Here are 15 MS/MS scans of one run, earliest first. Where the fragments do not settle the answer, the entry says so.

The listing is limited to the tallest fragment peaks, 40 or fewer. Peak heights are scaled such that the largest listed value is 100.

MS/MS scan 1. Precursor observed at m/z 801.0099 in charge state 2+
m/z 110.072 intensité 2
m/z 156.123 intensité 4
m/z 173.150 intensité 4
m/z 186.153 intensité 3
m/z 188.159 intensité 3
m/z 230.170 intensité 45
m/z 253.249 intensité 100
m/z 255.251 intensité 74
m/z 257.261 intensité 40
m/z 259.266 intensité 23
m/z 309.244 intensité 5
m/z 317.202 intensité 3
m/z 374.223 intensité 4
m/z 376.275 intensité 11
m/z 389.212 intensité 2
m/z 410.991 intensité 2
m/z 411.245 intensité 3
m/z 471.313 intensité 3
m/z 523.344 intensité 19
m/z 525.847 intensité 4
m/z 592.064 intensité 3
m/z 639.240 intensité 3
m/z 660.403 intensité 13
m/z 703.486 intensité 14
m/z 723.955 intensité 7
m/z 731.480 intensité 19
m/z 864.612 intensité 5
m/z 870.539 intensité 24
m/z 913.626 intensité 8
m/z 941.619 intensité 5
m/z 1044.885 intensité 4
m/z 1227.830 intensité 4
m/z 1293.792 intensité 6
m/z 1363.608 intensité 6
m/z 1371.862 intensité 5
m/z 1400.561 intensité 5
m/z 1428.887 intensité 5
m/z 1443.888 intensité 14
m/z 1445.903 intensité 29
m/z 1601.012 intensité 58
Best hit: (tmt)-SGK(tmt)PLHFK(tmt) (prob. 99%)
Elemental formula: C67[13C]12H128N15[15N]3O16
Theoretical neutral mass: 1600.0069 Da
Error: -1.1 ppm
Matched intensity: 38%
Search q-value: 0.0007
Labelled peaks: y1 (376.275), y2 (523.344), y3 (660.403), y5 (870.539), b1 (317.202), b2 (374.223), b3 (731.480), b5 (941.619), b5^2+ (471.313), a3 (703.486), a5 (913.626), precursor (1601.012), imm(H) (110.072), tag ion (230.170)

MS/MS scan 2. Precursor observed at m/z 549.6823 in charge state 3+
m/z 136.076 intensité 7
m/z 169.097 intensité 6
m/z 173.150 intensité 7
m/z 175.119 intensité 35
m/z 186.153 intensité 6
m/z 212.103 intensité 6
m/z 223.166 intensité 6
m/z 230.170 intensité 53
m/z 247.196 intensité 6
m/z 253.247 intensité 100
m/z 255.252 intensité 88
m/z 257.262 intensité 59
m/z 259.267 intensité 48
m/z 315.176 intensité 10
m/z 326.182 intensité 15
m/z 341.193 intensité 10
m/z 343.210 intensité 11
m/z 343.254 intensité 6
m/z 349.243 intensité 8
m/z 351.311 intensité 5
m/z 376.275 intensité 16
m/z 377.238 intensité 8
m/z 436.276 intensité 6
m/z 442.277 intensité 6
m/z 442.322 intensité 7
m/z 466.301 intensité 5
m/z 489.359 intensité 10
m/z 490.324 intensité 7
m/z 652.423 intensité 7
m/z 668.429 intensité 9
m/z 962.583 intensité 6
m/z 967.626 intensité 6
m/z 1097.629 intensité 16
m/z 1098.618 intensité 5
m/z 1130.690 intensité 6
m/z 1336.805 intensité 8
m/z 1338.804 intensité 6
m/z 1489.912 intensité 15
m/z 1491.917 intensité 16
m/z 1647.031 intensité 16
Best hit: (tmt)-LVSRPNVYIK(tmt) (prob. 90%)
Elemental formula: C71[13C]8H133N17[15N]2O18
Theoretical neutral mass: 1646.0285 Da
Error: -2.1 ppm
Matched intensity: 20%
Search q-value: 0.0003
Labelled peaks: y1 (376.275), y2 (489.359), y3 (652.423), y6 (962.583), b1 (343.254), b2 (442.322), b4-17 (668.429), precursor (1647.031), imm(Y) (136.076), tag ion (230.170)

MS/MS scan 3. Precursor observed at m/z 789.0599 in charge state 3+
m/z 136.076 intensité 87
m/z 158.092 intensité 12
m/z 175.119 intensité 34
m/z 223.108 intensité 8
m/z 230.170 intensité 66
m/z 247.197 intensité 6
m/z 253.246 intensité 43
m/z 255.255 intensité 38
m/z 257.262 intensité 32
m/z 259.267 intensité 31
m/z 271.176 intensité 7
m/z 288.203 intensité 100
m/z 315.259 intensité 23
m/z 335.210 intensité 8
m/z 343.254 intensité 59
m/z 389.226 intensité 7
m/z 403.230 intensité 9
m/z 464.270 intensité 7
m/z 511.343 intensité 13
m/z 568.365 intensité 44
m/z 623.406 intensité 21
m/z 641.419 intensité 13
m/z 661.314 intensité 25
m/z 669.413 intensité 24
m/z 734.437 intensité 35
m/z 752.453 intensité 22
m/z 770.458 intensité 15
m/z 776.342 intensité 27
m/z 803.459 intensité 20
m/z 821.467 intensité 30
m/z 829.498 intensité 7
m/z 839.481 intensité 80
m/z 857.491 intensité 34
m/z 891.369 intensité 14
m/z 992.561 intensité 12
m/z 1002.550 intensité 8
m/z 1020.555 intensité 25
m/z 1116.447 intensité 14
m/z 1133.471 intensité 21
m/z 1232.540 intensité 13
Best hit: (tmt)-IPAGTTSYLVNQDDEEDLR (prob. 50%); (tmt)-LPAGTTSYLVNQDDEEDLR (prob. 50%)
The sequence fits with Ile and with Leu.
Labelled peaks for the first candidate: y1 (175.119), y2 (288.203), y3 (403.230), y5 (661.314), y6 (776.342), y7 (891.369), y9 (1133.471), y10 (1232.540), b1 (343.254), b3 (511.343), b4 (568.365), b5 (669.413), b6 (770.458), b7 (857.491), b8 (1020.555), y1-17 (158.092), y2-17 (271.176), y9-17 (1116.447), b6-18 (752.453), b7-18 (839.481), b8-18 (1002.550), a1 (315.259), a5 (641.419), a7 (829.498), a8 (992.561), imm(Y) (136.076), tag ion (230.170)

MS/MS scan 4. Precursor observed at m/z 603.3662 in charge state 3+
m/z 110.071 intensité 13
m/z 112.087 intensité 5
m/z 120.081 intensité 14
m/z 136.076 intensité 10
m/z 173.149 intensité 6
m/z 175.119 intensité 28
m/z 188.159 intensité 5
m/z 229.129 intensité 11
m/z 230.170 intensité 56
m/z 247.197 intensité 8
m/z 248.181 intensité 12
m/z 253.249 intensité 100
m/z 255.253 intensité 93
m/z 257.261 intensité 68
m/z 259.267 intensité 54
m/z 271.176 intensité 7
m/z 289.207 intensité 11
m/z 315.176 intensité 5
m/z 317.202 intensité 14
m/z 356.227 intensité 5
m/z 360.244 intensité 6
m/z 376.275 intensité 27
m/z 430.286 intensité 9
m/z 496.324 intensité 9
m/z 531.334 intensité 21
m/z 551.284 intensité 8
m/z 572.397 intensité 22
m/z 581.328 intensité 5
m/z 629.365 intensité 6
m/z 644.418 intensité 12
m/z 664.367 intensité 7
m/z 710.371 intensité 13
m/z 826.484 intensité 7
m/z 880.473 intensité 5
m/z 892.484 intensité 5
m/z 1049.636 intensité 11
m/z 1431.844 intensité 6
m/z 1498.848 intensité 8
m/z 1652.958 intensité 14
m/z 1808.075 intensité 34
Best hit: (tmt)-FGFELGSLRPVK(tmt) (prob. 90%)
Elemental formula: C80[13C]8H140N18[15N]2O20
Theoretical neutral mass: 1807.0762 Da
Error: +0.3 ppm
Matched intensity: 25%
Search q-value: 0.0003
Labelled peaks: y1 (376.275), y3 (572.397), y11 (1431.844), b3 (581.328), b4 (710.371), b6 (880.473), precursor (1808.075), imm(R-17) (112.087), imm(F) (120.081), tag ion (230.170)

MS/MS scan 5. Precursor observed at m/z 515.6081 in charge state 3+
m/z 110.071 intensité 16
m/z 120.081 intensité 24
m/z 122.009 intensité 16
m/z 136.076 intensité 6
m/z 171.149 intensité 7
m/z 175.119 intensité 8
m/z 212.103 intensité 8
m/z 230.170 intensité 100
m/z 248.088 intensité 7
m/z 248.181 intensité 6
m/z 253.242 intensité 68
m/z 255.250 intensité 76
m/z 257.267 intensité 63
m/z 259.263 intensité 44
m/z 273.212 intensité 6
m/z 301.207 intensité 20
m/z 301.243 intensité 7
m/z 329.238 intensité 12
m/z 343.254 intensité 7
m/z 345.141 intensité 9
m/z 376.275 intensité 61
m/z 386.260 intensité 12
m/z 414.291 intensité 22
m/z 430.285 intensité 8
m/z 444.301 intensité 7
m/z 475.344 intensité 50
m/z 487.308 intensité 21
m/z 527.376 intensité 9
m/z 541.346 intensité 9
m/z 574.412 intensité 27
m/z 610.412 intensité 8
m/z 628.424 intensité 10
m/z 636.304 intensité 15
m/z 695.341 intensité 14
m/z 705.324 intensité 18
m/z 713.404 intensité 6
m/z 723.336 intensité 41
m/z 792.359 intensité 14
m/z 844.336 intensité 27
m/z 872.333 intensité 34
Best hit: [+229.1629]-VTGC[+45.9877]SC[+45.9877]VVVK[+229.1629] (prob. 90%)
Labelled peaks: y1 (376.275), y2 (475.344), y3 (574.412), b1 (329.238), b2 (430.285), b3 (487.308), b4 (636.304), b5 (723.336), b6 (872.333), b5-18 (705.324), a1 (301.243), a5 (695.341), a6 (844.336), tag ion (230.170)

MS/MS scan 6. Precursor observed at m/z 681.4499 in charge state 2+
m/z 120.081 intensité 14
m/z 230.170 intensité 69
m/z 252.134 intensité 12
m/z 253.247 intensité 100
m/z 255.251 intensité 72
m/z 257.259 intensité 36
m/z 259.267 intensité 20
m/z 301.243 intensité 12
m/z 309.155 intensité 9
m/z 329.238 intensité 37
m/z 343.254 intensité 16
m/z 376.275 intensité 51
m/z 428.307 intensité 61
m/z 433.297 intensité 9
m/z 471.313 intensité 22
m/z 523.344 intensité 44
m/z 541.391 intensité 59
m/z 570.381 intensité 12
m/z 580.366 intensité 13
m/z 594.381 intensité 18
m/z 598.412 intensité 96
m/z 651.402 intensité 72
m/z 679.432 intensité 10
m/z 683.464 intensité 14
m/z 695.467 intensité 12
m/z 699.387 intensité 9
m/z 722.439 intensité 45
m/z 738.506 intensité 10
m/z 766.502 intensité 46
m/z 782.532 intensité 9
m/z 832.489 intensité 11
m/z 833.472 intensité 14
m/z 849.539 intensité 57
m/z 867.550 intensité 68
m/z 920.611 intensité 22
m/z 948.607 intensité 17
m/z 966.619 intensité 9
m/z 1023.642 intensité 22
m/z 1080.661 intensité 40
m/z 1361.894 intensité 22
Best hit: (tmt)-LQVLVFGK(tmt) (prob. 90%)
Elemental formula: C60[13C]8H114N12[15N]2O14
Theoretical neutral mass: 1360.8848 Da
Error: +0.3 ppm
Matched intensity: 20%
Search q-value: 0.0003
Labelled peaks: y1 (376.275), y2 (433.297), y3 (580.366), y4 (679.432), b1 (343.254), b2 (471.313), b3 (570.381), b4 (683.464), b5 (782.532), precursor (1361.894), imm(F) (120.081), tag ion (230.170)

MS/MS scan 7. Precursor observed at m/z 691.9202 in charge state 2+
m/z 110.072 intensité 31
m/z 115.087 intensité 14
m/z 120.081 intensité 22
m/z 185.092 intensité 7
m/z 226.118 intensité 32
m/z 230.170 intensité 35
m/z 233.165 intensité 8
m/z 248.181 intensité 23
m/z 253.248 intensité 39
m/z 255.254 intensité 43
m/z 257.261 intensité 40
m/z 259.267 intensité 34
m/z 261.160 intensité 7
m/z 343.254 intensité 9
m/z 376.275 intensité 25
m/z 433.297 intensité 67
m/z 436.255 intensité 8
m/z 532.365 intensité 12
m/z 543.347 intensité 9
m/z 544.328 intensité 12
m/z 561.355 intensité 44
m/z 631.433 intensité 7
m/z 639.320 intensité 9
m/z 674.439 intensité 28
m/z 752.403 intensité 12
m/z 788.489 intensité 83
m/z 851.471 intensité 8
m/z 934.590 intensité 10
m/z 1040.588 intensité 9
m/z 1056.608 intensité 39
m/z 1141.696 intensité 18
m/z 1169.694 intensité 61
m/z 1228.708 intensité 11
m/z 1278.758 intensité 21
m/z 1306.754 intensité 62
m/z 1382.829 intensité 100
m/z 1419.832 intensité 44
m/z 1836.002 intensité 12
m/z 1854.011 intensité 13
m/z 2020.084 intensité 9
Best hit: [+229.1629]-IC[+45.9877]FLVGVK[+229.1629] (prob. 85%)
Labelled peaks: y1 (376.275), y3 (532.365), y4 (631.433), y7 (1040.588), b1 (343.254), b3 (639.320), b4 (752.403), b5 (851.471), precursor (1382.829), imm(F) (120.081), tag ion (230.170)

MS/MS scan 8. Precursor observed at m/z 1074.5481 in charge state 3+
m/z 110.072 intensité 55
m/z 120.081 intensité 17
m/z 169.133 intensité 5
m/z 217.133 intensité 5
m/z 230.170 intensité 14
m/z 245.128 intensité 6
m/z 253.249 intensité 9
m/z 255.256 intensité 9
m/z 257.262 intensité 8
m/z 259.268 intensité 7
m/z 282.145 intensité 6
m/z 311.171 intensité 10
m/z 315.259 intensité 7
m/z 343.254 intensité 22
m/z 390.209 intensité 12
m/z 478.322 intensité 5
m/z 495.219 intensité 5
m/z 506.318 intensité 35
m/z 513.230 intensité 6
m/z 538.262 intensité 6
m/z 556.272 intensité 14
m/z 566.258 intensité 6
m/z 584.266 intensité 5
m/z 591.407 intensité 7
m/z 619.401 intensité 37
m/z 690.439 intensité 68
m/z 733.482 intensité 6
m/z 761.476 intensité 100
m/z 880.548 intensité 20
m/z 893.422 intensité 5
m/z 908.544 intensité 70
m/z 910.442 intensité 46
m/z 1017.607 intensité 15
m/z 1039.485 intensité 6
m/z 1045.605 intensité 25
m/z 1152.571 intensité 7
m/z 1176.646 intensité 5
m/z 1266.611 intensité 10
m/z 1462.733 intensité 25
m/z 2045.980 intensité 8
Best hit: (tmt)-LYIAAFHMPPSSGSAPVNLEPFFESAGR (prob. 99%)
Elemental formula: C146[13C]4H222N35[15N]O41S
Theoretical neutral mass: 3220.6218 Da
Error: +0.2 ppm
Matched intensity: 90%
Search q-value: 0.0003
Labelled peaks: y4 (390.209), y8 (910.442), y9 (1039.485), y10 (1152.571), y11 (1266.611), y13 (1462.733), y20 (2045.980), b1 (343.254), b2 (506.318), b3 (619.401), b4 (690.439), b5 (761.476), b6 (908.544), b7 (1045.605), b8 (1176.646), y8-17 (893.422), a1 (315.259), a2 (478.322), a3 (591.407), a5 (733.482), a6 (880.548), a7 (1017.607), internal PF-28 (217.133), internal PF (245.128), internal PPS (282.145), internal PVN (311.171), internal FHMP (513.230), imm(H) (110.072), imm(F) (120.081), tag ion (230.170)

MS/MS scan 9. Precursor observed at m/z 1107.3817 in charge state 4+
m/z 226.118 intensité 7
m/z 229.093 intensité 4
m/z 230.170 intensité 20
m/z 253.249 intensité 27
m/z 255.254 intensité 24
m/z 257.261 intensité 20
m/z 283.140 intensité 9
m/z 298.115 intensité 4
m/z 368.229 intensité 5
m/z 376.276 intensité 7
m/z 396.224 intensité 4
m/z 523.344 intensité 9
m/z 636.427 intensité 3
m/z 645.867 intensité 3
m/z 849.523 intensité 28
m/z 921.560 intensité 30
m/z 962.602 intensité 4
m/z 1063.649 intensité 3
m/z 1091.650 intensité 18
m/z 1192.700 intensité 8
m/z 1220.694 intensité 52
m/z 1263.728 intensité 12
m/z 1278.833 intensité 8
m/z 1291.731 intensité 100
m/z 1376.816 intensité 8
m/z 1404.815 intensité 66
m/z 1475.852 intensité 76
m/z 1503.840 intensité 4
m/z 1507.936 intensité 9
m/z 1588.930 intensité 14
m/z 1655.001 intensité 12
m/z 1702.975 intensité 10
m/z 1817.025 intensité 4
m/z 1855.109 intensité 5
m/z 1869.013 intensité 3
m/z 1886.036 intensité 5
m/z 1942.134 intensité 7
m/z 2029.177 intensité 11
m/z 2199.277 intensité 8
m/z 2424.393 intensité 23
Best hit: (tmt)-FK(tmt)DLEEAIALNNSVPQGLSSSIFTQK(tmt)PSTIFK(tmt) (prob. 99%)
Elemental formula: C191[13C]16H333N43[15N]4O58
Theoretical neutral mass: 4425.4971 Da
Error: +0.1 ppm
Matched intensity: 86%
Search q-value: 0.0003
Labelled peaks: y1 (376.276), y2 (523.344), y3 (636.427), y6 (921.560), y9 (1507.936), y10 (1655.001), y12 (1855.109), y13 (1942.134), y14 (2029.177), y16 (2199.277), y18 (2424.393), b3 (849.523), b4 (962.602), b5 (1091.650), b6 (1220.694), b7 (1291.731), b8 (1404.815), b9 (1475.852), b10 (1588.930), b11 (1702.975), b12 (1817.025), b13-18 (1886.036), a5 (1063.649), a6 (1192.700), a7 (1263.728), a8 (1376.816), internal PQ (226.118), internal NN (229.093), internal PQG (283.140), internal PQGL (396.224), tag ion (230.170)

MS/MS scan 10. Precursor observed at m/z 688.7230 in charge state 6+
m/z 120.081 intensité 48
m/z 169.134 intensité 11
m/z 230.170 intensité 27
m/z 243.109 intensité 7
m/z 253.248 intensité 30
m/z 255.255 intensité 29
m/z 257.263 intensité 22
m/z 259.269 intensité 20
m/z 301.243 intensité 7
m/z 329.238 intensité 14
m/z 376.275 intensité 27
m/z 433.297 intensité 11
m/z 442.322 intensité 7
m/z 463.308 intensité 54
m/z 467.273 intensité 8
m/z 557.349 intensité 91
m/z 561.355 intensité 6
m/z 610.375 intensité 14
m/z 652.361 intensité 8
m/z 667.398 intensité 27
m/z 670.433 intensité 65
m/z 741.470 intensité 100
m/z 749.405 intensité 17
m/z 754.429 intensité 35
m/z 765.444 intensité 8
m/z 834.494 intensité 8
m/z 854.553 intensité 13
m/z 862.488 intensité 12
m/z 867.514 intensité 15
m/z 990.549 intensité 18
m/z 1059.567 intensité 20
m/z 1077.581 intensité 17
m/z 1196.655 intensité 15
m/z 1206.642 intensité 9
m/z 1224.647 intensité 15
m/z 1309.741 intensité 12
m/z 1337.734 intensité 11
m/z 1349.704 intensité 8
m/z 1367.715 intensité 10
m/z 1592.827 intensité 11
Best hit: (tmt)-VLDLAIPVNRPGQIQSFLLSGNQNQQSILSGFSK(tmt) (prob. 45%); (tmt)-VLDLAIPVNRPGQLQSFLLSGNQNQQSILSGFSK(tmt) (prob. 45%)
The sequence fits with Ile and with Leu.
Labelled peaks for the first candidate: y1 (376.275), y2 (463.308), y3 (610.375), y4 (667.398), y5 (754.429), y6 (867.514), y20^2+ (1206.642), y27^3+ (1059.567), b1 (329.238), b2 (442.322), b3 (557.349), b4 (670.433), b5 (741.470), b6 (854.553), a1 (301.243), internal NQ (243.109), internal PVNR (467.273), imm(F) (120.081), tag ion (230.170)

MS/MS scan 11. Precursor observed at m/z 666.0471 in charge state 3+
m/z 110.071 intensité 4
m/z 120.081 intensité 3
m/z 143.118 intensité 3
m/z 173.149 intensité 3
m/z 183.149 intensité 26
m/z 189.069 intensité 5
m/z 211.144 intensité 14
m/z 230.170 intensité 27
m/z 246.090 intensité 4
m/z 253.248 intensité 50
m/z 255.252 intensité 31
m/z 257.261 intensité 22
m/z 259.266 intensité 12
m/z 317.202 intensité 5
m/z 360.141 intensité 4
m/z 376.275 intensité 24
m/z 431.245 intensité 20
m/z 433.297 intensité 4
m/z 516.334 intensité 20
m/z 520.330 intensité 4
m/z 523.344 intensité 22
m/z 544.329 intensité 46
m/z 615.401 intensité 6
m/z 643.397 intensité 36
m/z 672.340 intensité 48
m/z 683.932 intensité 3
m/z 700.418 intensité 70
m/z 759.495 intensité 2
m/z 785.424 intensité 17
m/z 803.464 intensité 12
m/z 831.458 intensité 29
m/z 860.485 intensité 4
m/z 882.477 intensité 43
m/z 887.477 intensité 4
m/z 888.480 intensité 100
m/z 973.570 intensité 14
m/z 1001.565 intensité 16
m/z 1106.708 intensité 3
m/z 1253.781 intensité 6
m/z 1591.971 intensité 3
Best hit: [+229.1629]-SNLVGMGIIPLC[+45.9877]FK[+229.1629] (prob. 90%)
Labelled peaks: y1 (376.275), y2 (523.344), y3 (672.340), y4 (785.424), y5 (882.477), b1 (317.202), b2 (431.245), b3 (544.329), b4 (643.397), b5 (700.418), b6 (831.458), b7 (888.480), b8 (1001.565), a3 (516.334), a4 (615.401), a6 (803.464), a7 (860.485), a8 (973.570), internal IP-28 (183.149), internal GM (189.069), internal IP (211.144), internal GMG (246.090), internal PLC[+45.9877] (360.141), imm(F) (120.081), tag ion (230.170)

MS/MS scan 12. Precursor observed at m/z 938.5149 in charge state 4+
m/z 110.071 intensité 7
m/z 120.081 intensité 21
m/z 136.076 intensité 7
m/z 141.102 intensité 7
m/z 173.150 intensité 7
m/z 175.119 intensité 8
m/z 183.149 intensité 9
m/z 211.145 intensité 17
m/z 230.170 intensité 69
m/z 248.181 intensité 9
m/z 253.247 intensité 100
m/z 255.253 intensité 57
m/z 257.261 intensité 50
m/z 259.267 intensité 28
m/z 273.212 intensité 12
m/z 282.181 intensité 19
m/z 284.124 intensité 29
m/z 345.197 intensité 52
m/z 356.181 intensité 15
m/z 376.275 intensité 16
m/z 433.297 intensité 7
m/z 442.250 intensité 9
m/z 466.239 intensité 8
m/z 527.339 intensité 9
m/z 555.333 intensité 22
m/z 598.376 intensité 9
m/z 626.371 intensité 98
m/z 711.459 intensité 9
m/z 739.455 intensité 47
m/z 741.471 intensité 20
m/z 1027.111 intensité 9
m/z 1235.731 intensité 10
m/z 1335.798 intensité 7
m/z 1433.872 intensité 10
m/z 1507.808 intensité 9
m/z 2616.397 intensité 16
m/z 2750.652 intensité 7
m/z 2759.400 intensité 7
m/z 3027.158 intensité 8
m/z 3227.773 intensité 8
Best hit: [+229.1629]-DPLAIPADLGFDEDC[+45.9877]K[+229.1629]IVVAEVIK[+229.1629]AYGR (prob. 90%)
Labelled peaks: y1 (175.119), y4 (466.239), y9 (1235.731), y11 (1433.872), y14^2+ (1027.111), y19 (2616.397), b1 (345.197), b2 (442.250), b3 (555.333), b4 (626.371), b5 (739.455), a3 (527.339), a4 (598.376), a5 (711.459), internal PLA (282.181), internal PAD (284.124), imm(F) (120.081), imm(Y) (136.076), tag ion (230.170)

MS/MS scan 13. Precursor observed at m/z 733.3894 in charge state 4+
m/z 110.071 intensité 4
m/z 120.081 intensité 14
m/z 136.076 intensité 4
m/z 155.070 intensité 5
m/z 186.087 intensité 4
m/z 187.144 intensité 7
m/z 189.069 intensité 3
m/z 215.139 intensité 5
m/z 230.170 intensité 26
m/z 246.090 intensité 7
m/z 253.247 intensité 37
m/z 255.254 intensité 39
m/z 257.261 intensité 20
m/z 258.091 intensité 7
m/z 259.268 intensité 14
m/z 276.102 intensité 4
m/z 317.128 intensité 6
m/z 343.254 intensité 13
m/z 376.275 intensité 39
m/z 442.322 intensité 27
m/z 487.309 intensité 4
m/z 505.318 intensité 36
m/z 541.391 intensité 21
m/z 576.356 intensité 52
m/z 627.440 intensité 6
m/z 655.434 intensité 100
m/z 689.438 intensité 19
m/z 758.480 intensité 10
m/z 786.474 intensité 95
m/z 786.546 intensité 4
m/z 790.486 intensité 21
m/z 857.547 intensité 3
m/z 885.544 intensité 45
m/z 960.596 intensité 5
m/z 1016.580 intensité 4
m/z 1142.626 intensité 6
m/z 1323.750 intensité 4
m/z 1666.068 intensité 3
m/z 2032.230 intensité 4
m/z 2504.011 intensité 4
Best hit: (tmt)-LVVNMVMGSMMNAFSEGLTLAEK(tmt) (prob. 99%)
Elemental formula: C122[13C]8H218N28[15N]2O37S4
Theoretical neutral mass: 2929.5191 Da
Error: +3.2 ppm
Matched intensity: 81%
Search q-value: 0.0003
Labelled peaks: y1 (376.275), y2 (505.318), y3 (576.356), y4 (689.438), y5 (790.486), y7 (960.596), b1 (343.254), b2 (442.322), b3 (541.391), b4 (655.434), b5 (786.474), b6 (885.544), b7 (1016.580), y2-18 (487.309), b9-18 (1142.626), a4 (627.440), a5 (758.480), a6 (857.547), internal NA (186.087), internal LT-28 (187.144), internal MG (189.069), internal LT (215.139), internal NM (246.090), internal MGS-18 (258.091), internal MGS (276.102), internal MNA (317.128), imm(F) (120.081), tag ion (230.170)

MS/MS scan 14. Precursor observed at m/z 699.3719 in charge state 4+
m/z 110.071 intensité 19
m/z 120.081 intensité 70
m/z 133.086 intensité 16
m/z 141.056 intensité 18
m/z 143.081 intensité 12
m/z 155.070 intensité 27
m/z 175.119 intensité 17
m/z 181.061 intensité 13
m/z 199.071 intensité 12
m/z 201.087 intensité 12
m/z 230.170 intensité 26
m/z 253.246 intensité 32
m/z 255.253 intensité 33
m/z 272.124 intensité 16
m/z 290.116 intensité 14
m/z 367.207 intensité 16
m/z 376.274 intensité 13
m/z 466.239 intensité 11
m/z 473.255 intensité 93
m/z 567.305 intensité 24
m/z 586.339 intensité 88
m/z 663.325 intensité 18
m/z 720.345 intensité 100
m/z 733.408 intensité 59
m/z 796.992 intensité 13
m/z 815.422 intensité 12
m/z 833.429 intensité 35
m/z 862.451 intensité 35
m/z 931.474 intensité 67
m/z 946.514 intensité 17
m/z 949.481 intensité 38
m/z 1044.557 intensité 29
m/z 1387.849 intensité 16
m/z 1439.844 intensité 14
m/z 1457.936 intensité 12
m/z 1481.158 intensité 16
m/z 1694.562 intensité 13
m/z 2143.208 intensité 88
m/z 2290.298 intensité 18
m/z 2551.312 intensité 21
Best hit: (tmt)-GADLFESIAAEIISAMILGGTMAQR (prob. 90%)
Elemental formula: C119[13C]4H205N30[15N]O38S2
Theoretical neutral mass: 2793.4608 Da
Error: -0.8 ppm
Matched intensity: 63%
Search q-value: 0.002
Labelled peaks: y1 (175.119), y6 (663.325), y7 (720.345), y8 (833.429), y9 (946.514), b3 (473.255), b4 (586.339), b5 (733.408), b6 (862.451), b7 (949.481), y8-18 (815.422), b7-18 (931.474), b8-18 (1044.557), internal AA (143.081), internal AE (201.087), internal AAE (272.124), internal SAM (290.116), imm(F) (120.081), tag ion (230.170)

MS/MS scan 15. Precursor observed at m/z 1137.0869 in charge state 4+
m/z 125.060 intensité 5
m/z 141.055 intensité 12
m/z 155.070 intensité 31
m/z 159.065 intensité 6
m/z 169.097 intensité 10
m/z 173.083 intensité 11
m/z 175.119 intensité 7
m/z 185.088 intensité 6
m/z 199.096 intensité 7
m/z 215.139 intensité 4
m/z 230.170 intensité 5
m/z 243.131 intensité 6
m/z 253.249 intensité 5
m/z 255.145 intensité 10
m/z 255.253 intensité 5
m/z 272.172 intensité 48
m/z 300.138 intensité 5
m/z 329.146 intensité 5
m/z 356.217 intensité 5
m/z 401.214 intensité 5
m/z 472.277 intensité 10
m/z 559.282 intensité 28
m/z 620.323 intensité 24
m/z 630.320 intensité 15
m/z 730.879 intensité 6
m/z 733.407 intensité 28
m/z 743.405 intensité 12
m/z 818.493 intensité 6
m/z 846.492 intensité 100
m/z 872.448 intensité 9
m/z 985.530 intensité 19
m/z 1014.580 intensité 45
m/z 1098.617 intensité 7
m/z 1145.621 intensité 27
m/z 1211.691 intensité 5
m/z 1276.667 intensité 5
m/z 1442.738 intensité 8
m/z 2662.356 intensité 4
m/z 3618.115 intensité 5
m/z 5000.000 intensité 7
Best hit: (tmt)-FQDLLPAMMTTLTEALNSGQEATAQEALELLIELAGTEPR (prob. 90%)
Elemental formula: C195[13C]4H327N48[15N]O67S2
Theoretical neutral mass: 4544.3233 Da
Error: -1.1 ppm
Matched intensity: 77%
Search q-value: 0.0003
Labelled peaks: y1 (175.119), y2 (272.172), y3 (401.214), y5 (559.282), y6 (630.320), y7 (743.405), y8 (872.448), y9 (985.530), y10 (1098.617), y11 (1211.691), b3 (620.323), b4 (733.407), b5 (846.492), b7 (1014.580), b8 (1145.621), b9 (1276.667), y2-17 (255.145), a5 (818.493), internal PA (169.097), internal TL (215.139), internal LE (243.131), internal PAM (300.138), internal QEA (329.146), internal LEL (356.217), tag ion (230.170)

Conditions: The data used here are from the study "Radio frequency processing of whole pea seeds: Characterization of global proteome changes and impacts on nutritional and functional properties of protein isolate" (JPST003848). Biological source: Lathyrus oleraceus subsp. oleraceus. enzyme=trypsin. Instrument: Q Exactive.